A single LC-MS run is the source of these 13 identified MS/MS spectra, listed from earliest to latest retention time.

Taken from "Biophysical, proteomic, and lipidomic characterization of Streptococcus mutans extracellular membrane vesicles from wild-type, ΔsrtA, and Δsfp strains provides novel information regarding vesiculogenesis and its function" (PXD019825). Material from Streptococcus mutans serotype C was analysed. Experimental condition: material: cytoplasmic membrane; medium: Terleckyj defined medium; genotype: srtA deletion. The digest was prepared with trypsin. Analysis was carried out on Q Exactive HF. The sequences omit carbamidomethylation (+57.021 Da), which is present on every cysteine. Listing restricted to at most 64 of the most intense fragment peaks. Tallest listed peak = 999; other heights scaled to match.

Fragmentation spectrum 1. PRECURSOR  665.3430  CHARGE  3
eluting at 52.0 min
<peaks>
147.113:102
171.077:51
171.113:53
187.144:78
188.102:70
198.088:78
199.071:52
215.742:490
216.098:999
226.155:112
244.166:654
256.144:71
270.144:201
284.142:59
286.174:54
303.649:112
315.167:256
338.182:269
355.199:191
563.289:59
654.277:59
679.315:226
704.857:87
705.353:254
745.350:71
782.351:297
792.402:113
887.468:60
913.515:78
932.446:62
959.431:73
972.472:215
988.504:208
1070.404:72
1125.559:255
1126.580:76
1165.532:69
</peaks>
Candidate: TNVALSPWHTTYHIEPK
Probability: 99%
Alternatives: none found
Precursor mass error: +0.7 ppm
Ions assigned: 147.113 is y1, 244.166 is y2, 887.468 is y7, 988.504 is y8, 1125.559 is y9, 563.289 is y9^2, 704.857 is y11^2, 216.098 is b2, 315.167 is b3, 226.155 is y2-18, 355.199 is y3-18, 198.088 is b2-18, 199.071 is b2-17, 188.102 is a2, 171.113 is internal VA, 256.144 is internal PW-28, 284.142 is internal PW

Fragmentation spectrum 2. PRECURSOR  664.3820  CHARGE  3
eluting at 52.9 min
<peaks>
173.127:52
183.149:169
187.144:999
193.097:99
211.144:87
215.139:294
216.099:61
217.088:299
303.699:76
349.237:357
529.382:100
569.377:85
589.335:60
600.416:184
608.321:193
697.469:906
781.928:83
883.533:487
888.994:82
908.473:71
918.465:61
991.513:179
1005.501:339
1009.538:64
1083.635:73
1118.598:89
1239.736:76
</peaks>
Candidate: TITIGHEGVTVGEPAIIRK
Probability: 99%
Alternatives: none found
Precursor mass error: +1.5 ppm
Ions assigned: 529.382 is y4, 600.416 is y5, 697.469 is y6, 349.237 is y6^2, 883.533 is y8, 1083.635 is y10, 1239.736 is y12, 781.928 is y15^2, 888.994 is y17^2, 215.139 is b2, 908.473 is b9, 1009.538 is b10, 991.513 is b10-18, 187.144 is a2

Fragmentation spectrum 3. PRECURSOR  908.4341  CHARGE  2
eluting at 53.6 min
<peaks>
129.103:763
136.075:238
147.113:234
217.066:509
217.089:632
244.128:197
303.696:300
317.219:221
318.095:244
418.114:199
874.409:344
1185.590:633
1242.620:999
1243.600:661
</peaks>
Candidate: GASDDKGPTIACYYGLK
Probability: 90%
Alternatives: none found
Precursor mass error: +1.5 ppm
Ions assigned: 147.113 is y1, 317.219 is y3, 874.409 is y7, 1185.590 is y10, 1242.620 is y11, 129.103 is y1-18, 244.128 is internal DK, 318.095 is internal SDD, 136.075 is imm. Y

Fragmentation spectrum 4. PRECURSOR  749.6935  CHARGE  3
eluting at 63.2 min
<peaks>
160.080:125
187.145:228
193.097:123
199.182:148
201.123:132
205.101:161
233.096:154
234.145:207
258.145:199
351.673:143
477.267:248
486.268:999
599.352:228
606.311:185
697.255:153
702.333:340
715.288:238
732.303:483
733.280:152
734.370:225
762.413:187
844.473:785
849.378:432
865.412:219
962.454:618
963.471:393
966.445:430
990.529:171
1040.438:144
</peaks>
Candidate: KGTMSAADSIYGVTMQESGVSK
Probability: 90%
Alternatives: none found
Precursor mass error: +1.2 ppm
Ions assigned: 234.145 is y2, 477.267 is y5, 606.311 is y6, 734.370 is y7, 865.412 is y8, 966.445 is y9, 849.378 is b9, 962.454 is b10, 258.145 is internal GVT

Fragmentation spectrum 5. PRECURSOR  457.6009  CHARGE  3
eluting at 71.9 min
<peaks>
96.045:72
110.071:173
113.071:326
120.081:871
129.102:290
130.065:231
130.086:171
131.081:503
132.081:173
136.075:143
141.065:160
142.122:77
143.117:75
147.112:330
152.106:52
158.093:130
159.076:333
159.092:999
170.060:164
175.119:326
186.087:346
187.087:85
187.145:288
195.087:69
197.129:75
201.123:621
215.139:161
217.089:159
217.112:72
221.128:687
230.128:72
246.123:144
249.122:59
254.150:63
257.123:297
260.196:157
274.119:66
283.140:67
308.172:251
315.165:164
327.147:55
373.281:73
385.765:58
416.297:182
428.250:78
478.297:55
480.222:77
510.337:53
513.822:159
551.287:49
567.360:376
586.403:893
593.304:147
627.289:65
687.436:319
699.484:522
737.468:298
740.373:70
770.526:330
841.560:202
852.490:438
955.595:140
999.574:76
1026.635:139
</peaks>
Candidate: GTLTFNGIGHIIK
Probability: 90%
Alternatives: none found
Precursor mass error: +6.6 ppm
Ions assigned: 147.112 is y1, 260.196 is y2, 373.281 is y3, 187.145 is y3^2, 510.337 is y4, 567.360 is y5, 737.468 is y7, 159.076 is b2, 129.102 is y1-18, 130.086 is y1-17, 141.065 is b2-18, 254.150 is b3-18, 131.081 is a2, 308.172 is internal IGH, 110.071 is imm. H, 120.081 is imm. F

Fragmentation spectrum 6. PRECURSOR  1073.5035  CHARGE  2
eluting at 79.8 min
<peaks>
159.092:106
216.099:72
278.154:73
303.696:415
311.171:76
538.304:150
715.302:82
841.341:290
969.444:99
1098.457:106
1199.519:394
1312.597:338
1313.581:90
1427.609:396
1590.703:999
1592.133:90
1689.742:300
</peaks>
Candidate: AGINTVYDLTEKSESEMMK
Probability: 90%
Alternatives: none found
Precursor mass error: -2.1 ppm
Ions assigned: 278.154 is y2, 841.341 is y7, 969.444 is y8, 1199.519 is y10, 1312.597 is y11, 1590.703 is y13, 1689.742 is y14, 538.304 is b6-18, 216.099 is internal NT

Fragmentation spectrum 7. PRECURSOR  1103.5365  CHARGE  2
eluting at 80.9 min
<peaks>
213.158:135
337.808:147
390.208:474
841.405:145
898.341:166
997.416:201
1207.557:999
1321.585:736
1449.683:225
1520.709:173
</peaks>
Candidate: LVETQDAKNPIVMMMDSGAR
Probability: 90%
Alternatives: none found
Precursor mass error: -0.3 ppm
Ions assigned: 390.208 is y4, 898.341 is y8, 997.416 is y9, 1207.557 is y11, 1321.585 is y12, 1449.683 is y13, 1520.709 is y14, 213.158 is b2

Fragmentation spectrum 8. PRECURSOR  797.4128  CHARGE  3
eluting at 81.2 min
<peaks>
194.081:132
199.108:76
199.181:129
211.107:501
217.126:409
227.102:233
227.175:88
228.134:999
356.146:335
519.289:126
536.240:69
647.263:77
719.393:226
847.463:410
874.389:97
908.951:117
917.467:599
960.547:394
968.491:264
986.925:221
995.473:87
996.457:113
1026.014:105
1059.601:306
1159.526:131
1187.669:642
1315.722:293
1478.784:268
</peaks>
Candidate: VQIDTPEEYQGAVIQSLSERK
Probability: 99%
Alternatives: none found
Precursor mass error: +1.7 ppm
Ions assigned: 519.289 is y4, 719.393 is y6, 847.463 is y7, 960.547 is y8, 1059.601 is y9, 1187.669 is y11, 1315.722 is y12, 1478.784 is y13, 917.467 is y16^2, 228.134 is b2, 908.951 is y16-17^2, 211.107 is b2-17, 199.108 is internal TP, 227.102 is internal PE, 356.146 is internal PEE, 647.263 is internal PEEYQ

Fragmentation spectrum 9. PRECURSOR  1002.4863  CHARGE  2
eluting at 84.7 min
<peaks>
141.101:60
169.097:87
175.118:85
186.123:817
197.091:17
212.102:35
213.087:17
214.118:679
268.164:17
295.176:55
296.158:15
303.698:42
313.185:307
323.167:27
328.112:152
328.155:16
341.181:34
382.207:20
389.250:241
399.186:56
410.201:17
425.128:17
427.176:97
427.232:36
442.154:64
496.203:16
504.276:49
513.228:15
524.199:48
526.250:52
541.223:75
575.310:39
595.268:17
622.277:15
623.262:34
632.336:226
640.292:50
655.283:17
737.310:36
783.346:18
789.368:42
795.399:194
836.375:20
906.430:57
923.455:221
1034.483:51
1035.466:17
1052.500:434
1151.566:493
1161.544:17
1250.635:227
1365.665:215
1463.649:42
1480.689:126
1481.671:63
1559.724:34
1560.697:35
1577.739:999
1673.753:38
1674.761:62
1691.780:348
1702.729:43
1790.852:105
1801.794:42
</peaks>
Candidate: NVVNPDDVVEQYGADTLR
Probability: 99%
Alternatives: none found
Precursor mass error: -0.8 ppm
Ions assigned: 175.118 is y1, 389.250 is y3, 504.276 is y4, 575.310 is y5, 632.336 is y6, 795.399 is y7, 923.455 is y8, 1052.500 is y9, 1151.566 is y10, 1250.635 is y11, 1365.665 is y12, 1480.689 is y13, 1577.739 is y14, 789.368 is y14^2, 1691.780 is y15, 1790.852 is y16, 214.118 is b2, 313.185 is b3, 427.232 is b4, 906.430 is y8-17, 1034.483 is y9-18, 1035.466 is y9-17, 1463.649 is y13-17, 1559.724 is y14-18, 1674.761 is y15-17, 197.091 is b2-17, 295.176 is b3-18, 296.158 is b3-17, 410.201 is b4-17, 622.277 is b6-17, 737.310 is b7-17, 836.375 is b8-17, 186.123 is a2, 212.102 is internal NP, 213.087 is internal PD, 328.112 is internal PDD, 442.154 is internal NPDD, 526.250 is internal PDDVV

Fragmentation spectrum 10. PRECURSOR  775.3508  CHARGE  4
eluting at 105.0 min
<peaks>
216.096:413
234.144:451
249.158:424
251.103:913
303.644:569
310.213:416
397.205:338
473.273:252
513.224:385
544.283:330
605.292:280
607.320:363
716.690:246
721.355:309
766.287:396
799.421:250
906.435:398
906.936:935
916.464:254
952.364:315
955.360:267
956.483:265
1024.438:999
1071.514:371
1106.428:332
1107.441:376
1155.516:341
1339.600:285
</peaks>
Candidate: DYDKEDWATYPVLYMHDGQNIFYSK
Probability: 90%
Alternatives: none found
Precursor mass error: -2.0 ppm
Ions assigned: 234.144 is y2, 397.205 is y3, 544.283 is y4, 956.483 is y8, 1071.514 is y9, 1339.600 is y11, 906.435 is y15^2, 766.287 is b6, 952.364 is b7, 1106.428 is b9-18, 1107.441 is b9-17, 1155.516 is b19-18^2, 251.103 is a2, 310.213 is internal PVL, 473.273 is internal YPVL

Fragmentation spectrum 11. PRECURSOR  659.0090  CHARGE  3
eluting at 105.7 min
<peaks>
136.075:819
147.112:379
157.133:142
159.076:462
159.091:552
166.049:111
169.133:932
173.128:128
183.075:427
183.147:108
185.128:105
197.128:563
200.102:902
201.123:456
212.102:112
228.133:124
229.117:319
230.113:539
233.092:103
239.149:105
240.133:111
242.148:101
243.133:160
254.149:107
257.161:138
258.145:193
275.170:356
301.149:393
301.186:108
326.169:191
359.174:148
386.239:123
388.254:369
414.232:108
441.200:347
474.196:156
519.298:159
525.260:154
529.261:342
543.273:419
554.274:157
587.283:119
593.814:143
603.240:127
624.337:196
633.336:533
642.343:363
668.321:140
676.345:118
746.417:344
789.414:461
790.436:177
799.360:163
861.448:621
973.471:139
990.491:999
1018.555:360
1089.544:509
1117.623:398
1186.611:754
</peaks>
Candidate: TGAAIEVFPVEDLNMIQK
Probability: 99%
Alternatives: none found
Precursor mass error: -4.1 ppm
Ions assigned: 147.112 is y1, 275.170 is y2, 388.254 is y3, 519.298 is y4, 633.336 is y5, 746.417 is y6, 861.448 is y7, 990.491 is y8, 1089.544 is y9, 1186.611 is y10, 593.814 is y10^2, 159.076 is b2, 230.113 is b3, 301.149 is b4, 414.232 is b5, 543.273 is b6, 642.343 is b7, 789.414 is b8, 257.161 is y2-18, 258.145 is y2-17, 973.471 is y8-17, 212.102 is b3-18, 525.260 is b6-18, 624.337 is b7-18, 386.239 is a5, 157.133 is internal AI-28, 169.133 is internal PV-28, 185.128 is internal AI, 197.128 is internal PV, 200.102 is internal GAA, 201.123 is internal EV-28, 228.133 is internal LN, 229.117 is internal EV, 242.148 is internal IQ, 243.133 is internal IE, 326.169 is internal PVE, 359.174 is internal LNM, 441.200 is internal PVED, 474.196 is internal DLNM, 668.321 is internal PVEDLN

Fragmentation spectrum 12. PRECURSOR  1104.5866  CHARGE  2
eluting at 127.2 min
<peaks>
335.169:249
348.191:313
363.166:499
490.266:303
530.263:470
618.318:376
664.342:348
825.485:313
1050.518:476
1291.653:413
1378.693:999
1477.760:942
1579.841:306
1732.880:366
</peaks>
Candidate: QAYIAAIVSGLAGDTITITDSK
Probability: 90%
Alternatives: none found
Precursor mass error: -4.5 ppm
Ions assigned: 664.342 is y6, 1050.518 is y10, 1291.653 is y13, 1378.693 is y14, 1477.760 is y15, 363.166 is b3, 618.318 is b6, 335.169 is a3, 348.191 is internal AYI

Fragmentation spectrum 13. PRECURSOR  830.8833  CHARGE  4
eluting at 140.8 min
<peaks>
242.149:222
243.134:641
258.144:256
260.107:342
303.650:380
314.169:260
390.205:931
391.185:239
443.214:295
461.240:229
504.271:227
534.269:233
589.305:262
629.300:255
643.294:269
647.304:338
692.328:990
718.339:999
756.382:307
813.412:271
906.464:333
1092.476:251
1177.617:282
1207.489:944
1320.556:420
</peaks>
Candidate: LAEELAELEQNEAGMMQLLDSQEEDLDEK
Probability: 90%
Alternatives: none found
Precursor mass error: +2.5 ppm
Ions assigned: 391.185 is y3, 504.271 is y4, 1092.476 is y9, 1207.489 is y10, 1320.556 is y11, 314.169 is b3, 443.214 is b4, 756.382 is b7, 258.144 is y2-18, 260.107 is internal AGM